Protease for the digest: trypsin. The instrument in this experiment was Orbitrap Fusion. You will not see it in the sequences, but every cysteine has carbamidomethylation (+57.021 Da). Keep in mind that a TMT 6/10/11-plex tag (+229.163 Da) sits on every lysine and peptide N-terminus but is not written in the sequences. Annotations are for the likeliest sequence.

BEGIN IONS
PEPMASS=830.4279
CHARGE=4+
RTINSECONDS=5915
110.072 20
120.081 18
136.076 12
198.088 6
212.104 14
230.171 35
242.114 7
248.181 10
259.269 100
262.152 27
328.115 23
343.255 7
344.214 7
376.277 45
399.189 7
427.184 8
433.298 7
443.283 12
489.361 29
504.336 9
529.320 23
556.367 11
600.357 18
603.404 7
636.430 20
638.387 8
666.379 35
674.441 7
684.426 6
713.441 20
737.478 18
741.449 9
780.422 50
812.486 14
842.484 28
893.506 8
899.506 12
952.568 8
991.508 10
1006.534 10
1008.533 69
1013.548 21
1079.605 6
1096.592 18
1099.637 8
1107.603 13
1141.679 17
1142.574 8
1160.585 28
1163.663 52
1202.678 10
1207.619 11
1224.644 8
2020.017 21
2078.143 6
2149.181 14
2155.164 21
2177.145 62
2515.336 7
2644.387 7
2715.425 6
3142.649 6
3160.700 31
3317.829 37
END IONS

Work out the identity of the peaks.
120.081: immonium F, 136.076: immonium Y, 230.171: tag ion, 328.115: int PDD, 343.255: b1+, 376.277: y1+, 427.184: int PDDV, 489.361: y2+, 600.357: b3+, 636.430: y3+, 713.441: b4+, 737.478: y4+, 842.484: b5+, 899.506: b6+, 952.568: y6+, 1013.548: b7+, 1096.592: b8-CH4SO+, 1099.637: y7+, 1142.574: b8-H2O+, 1160.585: b8+, 1224.644: b9-CH4SO+

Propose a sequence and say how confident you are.
LQELEGNM[+15.9949]QIAASYPDDVFSQTFLK (prob. 99%)

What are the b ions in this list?
b1, b3, b4, b5, b6, b7 and b8.